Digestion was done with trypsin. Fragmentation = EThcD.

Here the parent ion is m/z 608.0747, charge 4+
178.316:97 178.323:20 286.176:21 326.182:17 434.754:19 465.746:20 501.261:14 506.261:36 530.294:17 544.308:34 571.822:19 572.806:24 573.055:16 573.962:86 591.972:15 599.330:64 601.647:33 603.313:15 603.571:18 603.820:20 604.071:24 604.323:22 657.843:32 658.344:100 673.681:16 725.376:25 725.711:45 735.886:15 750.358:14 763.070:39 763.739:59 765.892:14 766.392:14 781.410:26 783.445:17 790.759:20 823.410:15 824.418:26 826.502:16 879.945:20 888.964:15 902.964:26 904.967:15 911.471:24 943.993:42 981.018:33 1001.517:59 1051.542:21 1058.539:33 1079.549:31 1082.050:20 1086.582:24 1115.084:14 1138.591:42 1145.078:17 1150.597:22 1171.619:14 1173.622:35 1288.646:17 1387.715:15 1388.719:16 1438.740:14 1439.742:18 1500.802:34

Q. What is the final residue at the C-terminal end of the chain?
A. It is lysine (K).

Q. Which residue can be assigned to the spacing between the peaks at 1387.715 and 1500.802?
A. A difference of 113.087 is observed; it matches leucine or isoleucine (L/I), residue mass 113.084.

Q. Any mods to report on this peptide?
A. Yes, this peptide has oxidation on M15.

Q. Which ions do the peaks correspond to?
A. 530.294 = y9^2+ | 725.376 = y19^3+ | 763.070 = y20^3+ +L | 783.445 = z7 | 465.746 = z8^2+ +M(ox) | 571.822 = z10^2+ +VL | 765.892 = z13^2+ +SWD | 823.410 = z14^2+ +D | 943.993 = z16^2+ +KI | 1079.549 = z19^2+ +GVD | 1171.619 = z21^2+ +AL | 781.410 = z21^3+ | 544.308 = c6 | 1173.622 = c11 | 1288.646 = c12 +D | 1387.715 = c13 +V | 1500.802 = c14 +L | 824.418 = c15^2+ +M(ox) | 1001.517 = c18^2+ +KPE | 1058.539 = c19^2+ +N | 1115.084 = c20^2+ +I | 1150.597 = c21^2+ +A | 1138.591 = b11-H2O | 603.571 = parent-H2O^4+ | 603.820 = parent-NH3^4+ | 604.071 = parent-NH3^4+ iso1 | 604.323 = parent-NH3^4+ iso2 | 725.711 = y19^3+ iso1 | 766.392 = z13^2+ iso1 | 1388.719 = c13 iso1

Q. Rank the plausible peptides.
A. AALGVDKIDSWDVLM(ox)KPENIAK
Probability correct: 99%

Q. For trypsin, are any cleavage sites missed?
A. The sequence shows 1: after K7.

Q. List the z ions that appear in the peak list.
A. z7, z8, z10, z13, z14, z16, z19 and z21.

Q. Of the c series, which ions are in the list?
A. c6, c11, c12, c13, c14, c15, c18, c19, c20 and c21.

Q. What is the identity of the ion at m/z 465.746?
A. m/z 465.746 is labelled z8^2+, which refers to the last 8 residues (MKPENIAK), charge 2+.